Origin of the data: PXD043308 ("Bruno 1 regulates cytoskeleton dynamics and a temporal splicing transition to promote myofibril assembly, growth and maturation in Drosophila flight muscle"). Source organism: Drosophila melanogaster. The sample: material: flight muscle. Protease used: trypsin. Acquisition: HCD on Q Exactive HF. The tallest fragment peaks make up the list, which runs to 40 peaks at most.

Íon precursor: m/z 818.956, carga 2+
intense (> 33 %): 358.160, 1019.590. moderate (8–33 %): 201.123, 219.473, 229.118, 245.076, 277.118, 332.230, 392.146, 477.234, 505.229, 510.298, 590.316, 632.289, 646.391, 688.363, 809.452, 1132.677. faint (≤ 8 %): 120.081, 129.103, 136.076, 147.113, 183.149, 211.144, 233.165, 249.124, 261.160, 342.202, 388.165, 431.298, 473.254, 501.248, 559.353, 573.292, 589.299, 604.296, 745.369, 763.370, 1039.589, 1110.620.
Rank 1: LDEFLPIYSQVK(cam)K
Confidence in the match: 0.90
Other contenders: none close
Chemical formula: C77H121N17O22
Explained intensity: 80%
Backbone bonds with an ion: 10 of 12
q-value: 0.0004
Observed mass: 1635.897 Da
Stretches of unproven order: L1-D2, P6-I7
Explained peaks:
ion	m/z
imm(F)	120.081
y1-18	129.103
imm(Y)	136.076
y1	147.113
internal-LP-28	183.149
a2	201.123
internal-LP	211.144
b2	229.118
internal-FL-28	233.165
internal-DE	245.076
internal-EF-28	249.124
internal-FL	261.160
internal-EF	277.118
y2	332.230
b3	358.160
internal-DEF	392.146
y3	431.298
a4	477.234
b4	505.229
y8^2	510.298
y4	559.353
internal-PIYSQ	589.299
y5	646.391
internal-PIYSQV	688.363
y6	809.452
y8	1019.590
y9	1132.677